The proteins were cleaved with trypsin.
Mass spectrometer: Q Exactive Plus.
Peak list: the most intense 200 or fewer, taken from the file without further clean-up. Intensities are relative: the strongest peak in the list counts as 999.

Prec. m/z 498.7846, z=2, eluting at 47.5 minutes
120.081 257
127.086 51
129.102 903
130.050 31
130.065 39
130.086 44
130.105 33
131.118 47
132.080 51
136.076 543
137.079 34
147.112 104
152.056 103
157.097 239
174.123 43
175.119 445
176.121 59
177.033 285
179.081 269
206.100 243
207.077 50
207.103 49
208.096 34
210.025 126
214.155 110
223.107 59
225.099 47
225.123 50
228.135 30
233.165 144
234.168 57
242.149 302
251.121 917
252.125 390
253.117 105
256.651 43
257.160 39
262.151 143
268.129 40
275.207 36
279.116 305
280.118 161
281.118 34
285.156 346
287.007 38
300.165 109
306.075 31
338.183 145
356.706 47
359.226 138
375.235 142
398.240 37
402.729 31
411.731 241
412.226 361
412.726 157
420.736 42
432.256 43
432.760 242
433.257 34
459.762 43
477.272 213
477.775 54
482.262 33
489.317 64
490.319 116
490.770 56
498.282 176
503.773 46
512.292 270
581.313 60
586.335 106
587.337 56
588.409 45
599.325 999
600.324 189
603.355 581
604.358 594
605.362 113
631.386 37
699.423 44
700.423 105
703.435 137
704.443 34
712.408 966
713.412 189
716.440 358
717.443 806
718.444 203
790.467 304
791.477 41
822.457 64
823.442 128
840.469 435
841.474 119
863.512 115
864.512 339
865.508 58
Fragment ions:
y1 +R 175.119
y2 +S 262.151
y3 +I 375.235
y4 +H 512.292
y4++ 256.651
y5 +S 599.325
y5++ 300.165
y6 +I 712.408
y6++ 356.706
y7 +Q 840.469
y7++ 420.736
b1 +[Carbamyl]-I 157.097
b2 +Q 285.156
b3 +I 398.240
b7++ 411.731
y5-H2O 581.313
y7-NH3 823.442
y7-NH3++ 412.226
b2-NH3 268.129
a1 129.102
a2 257.160
int(ISH) 338.183
y1 iso1 176.121
y7-NH3++ iso1 412.726
y5 iso1 600.324
y6 iso1 713.412
y7 iso1 841.474
Top hit: [Carbamyl]-IQISHISR, 90%
Mods: carbamylation on the N-terminus; Chemical formula: C42H73N15O13; Calculated mass: 995.5512 Da; Matched intensity: 39%; Backbone bonds with an ion: 7 of 7; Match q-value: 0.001; Order not fixed by the main ion series: none